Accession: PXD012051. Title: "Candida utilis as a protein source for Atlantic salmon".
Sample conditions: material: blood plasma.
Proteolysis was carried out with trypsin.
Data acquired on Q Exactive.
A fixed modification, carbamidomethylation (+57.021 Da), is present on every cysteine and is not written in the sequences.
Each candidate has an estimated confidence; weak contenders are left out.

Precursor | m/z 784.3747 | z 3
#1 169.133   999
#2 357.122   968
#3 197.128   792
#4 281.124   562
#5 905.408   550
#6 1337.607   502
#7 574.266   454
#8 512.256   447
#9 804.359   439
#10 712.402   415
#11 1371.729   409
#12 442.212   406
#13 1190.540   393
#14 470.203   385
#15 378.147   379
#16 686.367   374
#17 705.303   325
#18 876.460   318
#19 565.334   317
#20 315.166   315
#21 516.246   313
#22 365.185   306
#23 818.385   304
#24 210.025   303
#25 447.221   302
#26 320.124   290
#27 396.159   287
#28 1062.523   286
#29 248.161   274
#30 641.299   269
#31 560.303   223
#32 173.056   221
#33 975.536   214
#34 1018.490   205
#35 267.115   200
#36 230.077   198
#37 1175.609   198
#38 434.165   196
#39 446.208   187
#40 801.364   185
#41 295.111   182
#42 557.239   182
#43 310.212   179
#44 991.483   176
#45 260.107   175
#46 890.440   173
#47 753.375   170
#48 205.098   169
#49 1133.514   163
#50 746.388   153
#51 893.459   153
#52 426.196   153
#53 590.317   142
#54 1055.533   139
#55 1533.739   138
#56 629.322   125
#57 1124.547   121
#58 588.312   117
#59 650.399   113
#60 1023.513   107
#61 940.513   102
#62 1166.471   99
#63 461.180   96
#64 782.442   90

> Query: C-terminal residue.
Residue: lysine (K).

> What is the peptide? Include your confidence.
MQSNIMIPVFGDLTYEFSMK - 99%

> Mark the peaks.
905.408: y7
1337.607: y11
574.266: b5
512.256: y4
804.359: y6
1190.540: y10
705.303: b6
315.166: int SNI
516.246: int PVFGD
365.185: y3
818.385: b7
320.124: int FGD
641.299: y5
1018.490: y8
446.208: int SNIM
801.364: b7-NH3
557.239: b5-NH3
310.212: int IPV
260.107: b2
1133.514: y9
1533.739: y13
461.180: b4

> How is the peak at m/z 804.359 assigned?
That's y6 at m/z 804.359, in other words the last 6 residues (YEFSMK), charge 1+.

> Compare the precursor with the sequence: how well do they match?
Error in ppm: -1.1 (calculated m/z 784.3755).